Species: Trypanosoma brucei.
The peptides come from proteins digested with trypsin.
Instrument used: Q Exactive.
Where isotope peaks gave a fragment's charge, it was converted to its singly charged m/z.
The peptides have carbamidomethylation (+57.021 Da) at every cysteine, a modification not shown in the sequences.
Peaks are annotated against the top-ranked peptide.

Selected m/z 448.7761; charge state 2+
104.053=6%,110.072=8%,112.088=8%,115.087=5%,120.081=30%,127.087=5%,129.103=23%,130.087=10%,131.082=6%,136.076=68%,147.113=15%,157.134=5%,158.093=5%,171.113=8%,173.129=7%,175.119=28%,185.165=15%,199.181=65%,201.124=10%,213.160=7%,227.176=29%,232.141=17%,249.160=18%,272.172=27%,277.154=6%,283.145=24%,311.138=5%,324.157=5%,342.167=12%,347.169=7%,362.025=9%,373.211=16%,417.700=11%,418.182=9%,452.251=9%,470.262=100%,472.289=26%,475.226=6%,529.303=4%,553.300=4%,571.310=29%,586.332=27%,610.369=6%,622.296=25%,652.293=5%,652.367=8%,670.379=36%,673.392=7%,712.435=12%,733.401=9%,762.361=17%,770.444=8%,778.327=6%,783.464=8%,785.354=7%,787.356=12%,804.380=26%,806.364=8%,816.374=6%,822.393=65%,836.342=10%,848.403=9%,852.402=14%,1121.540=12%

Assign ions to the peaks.
147.113: y1, 373.211: y3, 470.262: y4, 571.310: y5, 670.379: y6, 783.464: y7, 227.176: b2, 129.103: y1-H2O, 130.087: y1-NH3, 452.251: y4-H2O, 553.300: y5-H2O, 277.154: y5-H2O^2, 652.367: y6-H2O, 199.181: a2, 324.157: internal PPE

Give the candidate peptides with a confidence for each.
1. LLVTPPEK 99%

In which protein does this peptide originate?
Intraflagellar transport protein 140 (Tb10.61.2260, Q388F5), residues 1070 to 1077.

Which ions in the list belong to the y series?
y1, y3, y4, y5, y6 and y7.

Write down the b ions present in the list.
b2.

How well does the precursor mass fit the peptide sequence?
The calculated value is m/z 448.7762, and the resulting error is -0.2 ppm.